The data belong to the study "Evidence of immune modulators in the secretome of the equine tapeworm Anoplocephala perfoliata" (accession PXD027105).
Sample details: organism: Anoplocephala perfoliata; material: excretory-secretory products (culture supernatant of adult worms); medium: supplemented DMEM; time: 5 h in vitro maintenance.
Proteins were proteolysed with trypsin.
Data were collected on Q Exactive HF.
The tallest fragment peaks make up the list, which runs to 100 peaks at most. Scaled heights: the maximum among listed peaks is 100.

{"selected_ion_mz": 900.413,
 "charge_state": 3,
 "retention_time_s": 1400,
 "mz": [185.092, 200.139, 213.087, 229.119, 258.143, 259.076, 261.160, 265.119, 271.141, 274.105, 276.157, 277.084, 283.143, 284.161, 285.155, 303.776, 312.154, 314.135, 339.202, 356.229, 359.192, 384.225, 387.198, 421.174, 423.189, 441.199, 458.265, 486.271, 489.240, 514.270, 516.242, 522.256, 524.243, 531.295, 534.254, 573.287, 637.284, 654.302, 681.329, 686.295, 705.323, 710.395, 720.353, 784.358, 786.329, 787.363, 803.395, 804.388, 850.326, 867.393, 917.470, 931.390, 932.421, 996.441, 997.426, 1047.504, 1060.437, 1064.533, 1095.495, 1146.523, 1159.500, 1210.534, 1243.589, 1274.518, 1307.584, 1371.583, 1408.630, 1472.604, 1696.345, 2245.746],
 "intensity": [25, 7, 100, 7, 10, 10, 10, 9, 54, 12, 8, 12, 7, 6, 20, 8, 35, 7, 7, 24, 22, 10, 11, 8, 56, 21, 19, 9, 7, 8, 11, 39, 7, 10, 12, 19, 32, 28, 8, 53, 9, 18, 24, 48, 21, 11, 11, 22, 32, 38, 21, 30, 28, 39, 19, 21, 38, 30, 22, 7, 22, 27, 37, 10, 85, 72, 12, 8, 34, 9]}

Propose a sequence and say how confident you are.
VGNLFSADLFYTPDVEM(ox)FDVM(ox)EK
How sure: 99%
Also possible: none

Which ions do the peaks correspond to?
276.157 (y2); 423.189 (y3); 522.256 (y4); 637.284 (y5); 784.358 (y6); 931.390 (y7); 1060.437 (y8); 1159.500 (y9); 1274.518 (y10); 1371.583 (y11); 686.295 (y11²⁺); 1472.604 (y12); 867.393 (y22³⁺); 271.141 (b3); 384.225 (b4); 531.295 (b5); 804.388 (b8); 917.470 (b9); 1064.533 (b10); 258.143 (y2-H2O); 359.192 (y3-CH4SO); 573.287 (y5-CH4SO); 720.353 (y6-CH4SO); 1095.495 (y9-CH4SO); 1210.534 (y10-CH4SO); 1307.584 (y11-CH4SO); 1408.630 (y12-CH4SO); 997.426 (y16-NH3²⁺); 514.270 (b5-NH3); 787.363 (b8-NH3); 1047.504 (b10-NH3); 356.229 (a4); 185.092 (internal PD-CO); 213.087 (internal PD); 229.119 (internal DL); 259.076 (internal EM(ox)-H2O); 261.160 (internal LF); 265.119 (internal YT); 274.105 (internal SAD); 277.084 (internal EM(ox)); 285.155 (internal GNL); 312.154 (internal PDV); 314.135 (internal TPD); 421.174 (internal FSAD); 441.199 (internal PDVE)